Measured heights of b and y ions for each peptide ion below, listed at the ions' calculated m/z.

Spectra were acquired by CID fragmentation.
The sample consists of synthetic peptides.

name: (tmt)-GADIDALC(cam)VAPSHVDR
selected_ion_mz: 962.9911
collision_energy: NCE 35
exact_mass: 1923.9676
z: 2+
masses: [287.192, 358.229, 389.214, 473.256, 526.273, 586.340, 612.811, 613.305, 670.325, 701.367, 710.358, 726.867, 768.888, 772.404, 781.395, 784.380, 818.422, 819.899, 875.935, 880.464, 885.488, 1040.494, 1045.519, 1144.587, 1153.578, 1215.624, 1224.615, 1339.642, 1399.709, 1452.726, 1536.768, 1567.753, 1635.836, 1638.790, 1750.863]
heights: [2, 7, 1, 66, 3, 10, 1, 3, 2, 100, 33, 2, 7, 23, 29, 3, 6, 2, 9, 12, 30, 25, 18, 25, 14, 43, 91, 16, 2, 45, 3, 5, 1, 2, 28]
annotation: ["b1", "b2", "y3", "b3", "y4", "b4", "y11²⁺", "y5", "y12²⁺", "b5", "y6", "y13²⁺", "b13²⁺", "b6", "y7", "y14²⁺", "b14²⁺", "y15²⁺", "b15²⁺", "y8", "b7", "y9", "b8", "b9", "y10", "b10", "y11", "y12", "b12", "y13", "b13", "y14", "b14", "y15", "b15"]

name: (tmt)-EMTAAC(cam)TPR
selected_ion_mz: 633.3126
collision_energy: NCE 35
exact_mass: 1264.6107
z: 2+
masses: [272.172, 338.166, 359.213, 373.219, 388.690, 490.253, 533.250, 591.301, 604.287, 662.338, 675.324, 733.375, 776.372, 893.406, 907.412, 994.453, 1091.506]
heights: [20, 6, 68, 9, 2, 40, 18, 37, 51, 47, 38, 63, 56, 45, 100, 66, 22]
annotation: ["y2", "y6²⁺", "b1", "y3", "y7²⁺", "b2", "y4", "b3", "y5", "b4", "y6", "b5", "y7", "b6", "y8", "b7", "b8"]

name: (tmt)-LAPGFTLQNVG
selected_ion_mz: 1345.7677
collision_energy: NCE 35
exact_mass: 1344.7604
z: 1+
masses: [414.291, 511.344, 568.366, 715.434, 816.482, 929.566, 932.484, 1003.521, 1057.624, 1171.667, 1270.736]
heights: [8, 1, 3, 13, 16, 19, 51, 22, 32, 47, 100]
annotation: ["b2", "b3", "b4", "b5", "b6", "b7", "y9", "y10", "b8", "b9", "b10"]

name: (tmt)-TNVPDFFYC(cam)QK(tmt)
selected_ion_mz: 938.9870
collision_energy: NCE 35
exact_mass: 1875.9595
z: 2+
masses: [331.218, 376.276, 445.261, 504.334, 544.329, 664.365, 756.409, 773.882, 827.428, 903.477, 974.497, 1050.546, 1121.565, 1213.609, 1236.592, 1333.645, 1373.640, 1432.713, 1501.698, 1546.756]
heights: [6, 7, 28, 4, 37, 11, 48, 1, 13, 6, 10, 7, 53, 6, 4, 100, 2, 7, 4, 8]
annotation: ["b1", "y1", "b2", "y2", "b3", "y3", "b5", "y10²⁺", "y4", "b6", "y5", "b7", "y6", "b8", "y7", "y8", "b9", "y9", "b10", "y10"]

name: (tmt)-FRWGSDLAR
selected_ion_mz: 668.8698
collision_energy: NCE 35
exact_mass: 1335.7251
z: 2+
masses: [359.240, 377.239, 474.267, 480.754, 489.753, 533.340, 546.295, 561.299, 581.814, 618.321, 719.419, 776.440, 804.400, 863.473, 960.501, 978.500, 1091.583, 1162.621]
heights: [76, 3, 3, 2, 21, 10, 3, 1, 13, 7, 1, 1, 13, 2, 4, 100, 2, 19]
annotation: ["y3", "b1", "y4", "y8²⁺", "b6²⁺", "b2", "b7²⁺", "y5", "b8²⁺", "y6", "b3", "b4", "y7", "b5", "y8", "b6", "b7", "b8"]

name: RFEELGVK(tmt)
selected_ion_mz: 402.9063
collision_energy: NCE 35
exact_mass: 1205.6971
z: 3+
masses: [188.642, 238.176, 266.686, 323.228, 338.177, 366.687, 376.276, 387.750, 416.222, 452.271, 475.344, 525.805, 532.366, 562.262, 675.346, 732.367]
heights: [1, 12, 13, 7, 10, 15, 100, 7, 61, 1, 10, 5, 9, 8, 13, 30]
annotation: ["y1²⁺", "y2²⁺", "y3²⁺", "y4²⁺", "b5²⁺", "b6²⁺", "y1", "y5²⁺", "b7²⁺", "y6²⁺", "y2", "y7²⁺", "y3", "b4", "b5", "b6"]